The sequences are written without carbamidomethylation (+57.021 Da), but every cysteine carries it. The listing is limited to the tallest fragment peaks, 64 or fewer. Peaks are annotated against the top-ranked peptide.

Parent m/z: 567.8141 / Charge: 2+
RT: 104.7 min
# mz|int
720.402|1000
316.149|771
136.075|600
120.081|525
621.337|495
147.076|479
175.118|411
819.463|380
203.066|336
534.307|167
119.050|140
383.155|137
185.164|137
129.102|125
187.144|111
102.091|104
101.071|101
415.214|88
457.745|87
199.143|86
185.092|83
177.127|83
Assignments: 175.118 y1 +R, 534.307 y4 +PYV, 621.337 y5 +S, 720.402 y6 +V, 819.463 y7 +V, 203.066 b2 +SD, 316.149 b3 +L, 415.214 b4 +V, 185.092 internal SP, 199.143 internal VV, 136.075 Y immonium
Top candidate: SDLVVSPYVR - 99%
Formula: C51H83N13O16; Mass error: +4.9 ppm; Intensity explained: 69%; Cleavages seen: 6 of 9; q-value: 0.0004; Measured neutral mass: 1133.614 Da; Cleavage: one end was not made by the enzyme; Stretches of unproven order: S1-D2, P7-V9

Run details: The sample: organism: Mycobacterium smegmatis; material: cell lysate immunoprecipitate; treatment: anti-FLAG pull-down; time: 12 h growth. Proteins were cut into peptides with trypsin. The mass spectrometer used was orbitrap, with HCD as the fragmentation method.